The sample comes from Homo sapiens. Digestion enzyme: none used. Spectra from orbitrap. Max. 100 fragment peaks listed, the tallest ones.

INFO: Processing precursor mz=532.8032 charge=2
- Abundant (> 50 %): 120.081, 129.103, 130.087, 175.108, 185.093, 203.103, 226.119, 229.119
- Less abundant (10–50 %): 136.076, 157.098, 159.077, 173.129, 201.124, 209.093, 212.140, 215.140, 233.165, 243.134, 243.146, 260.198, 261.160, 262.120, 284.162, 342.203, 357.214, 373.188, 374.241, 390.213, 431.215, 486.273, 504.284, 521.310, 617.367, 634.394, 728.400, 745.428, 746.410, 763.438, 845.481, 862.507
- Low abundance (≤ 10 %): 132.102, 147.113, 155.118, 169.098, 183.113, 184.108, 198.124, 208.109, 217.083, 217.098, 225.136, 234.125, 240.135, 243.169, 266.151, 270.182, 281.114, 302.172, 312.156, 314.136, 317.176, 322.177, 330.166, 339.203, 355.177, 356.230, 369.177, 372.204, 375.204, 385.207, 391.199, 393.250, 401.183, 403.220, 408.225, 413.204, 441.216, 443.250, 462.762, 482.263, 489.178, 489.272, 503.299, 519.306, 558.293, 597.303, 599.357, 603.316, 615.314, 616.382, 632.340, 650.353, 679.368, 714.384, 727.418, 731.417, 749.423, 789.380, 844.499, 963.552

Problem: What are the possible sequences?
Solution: TTVEIFNKL
Certainty: 99%

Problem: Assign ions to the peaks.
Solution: 175.108 (a2); 185.093 (b2-H2O); 120.081 (imm(F)); 203.103 (b2); 229.119 (internal VE); 260.198 (y2); 521.310 (y4); 173.129 (internal TV-CO); 201.124 (internal TV); 763.438 (y6); 243.146 (internal NK); 374.241 (y3); 284.162 (b3-H2O); 634.394 (y5); 504.284 (y4-NH3); 342.203 (internal VEI); 262.120 (internal FN); 862.507 (y7); 215.140 (internal EI-CO); 746.410 (y6-NH3); 845.481 (y7-NH3); 261.160 (y4²⁺); 745.428 (y6-H2O); 357.214 (y3-NH3); 431.215 (b4); 617.367 (y5-NH3); 390.213 (internal FNK); 243.134 (internal EI); 330.166 (internal TVE); 375.204 (internal IFN); 183.113 (internal TV-H2O); 503.299 (y4-H2O); 132.102 (y1); 413.204 (b4-H2O); 243.169 (y2-NH3); 302.172 (b3); 963.552 (y8); 234.125 (internal FN-CO); 356.230 (y3-H2O); 443.250 (internal TVEI); 403.220 (a4); 312.156 (internal TVE-H2O); 489.272 (internal VEIF); 844.499 (y7-H2O)

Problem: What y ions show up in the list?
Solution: y1, y2, y3, y4, y5, y6, y7 and y8.

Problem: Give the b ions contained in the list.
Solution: b2, b3 and b4.

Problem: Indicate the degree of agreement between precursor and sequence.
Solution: Error in ppm: +0.5 (calculated m/z 532.8030).

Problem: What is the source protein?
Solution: Vacuolar protein sorting-associated protein 35 (VPS35, Q96QK1), residues 375 to 383.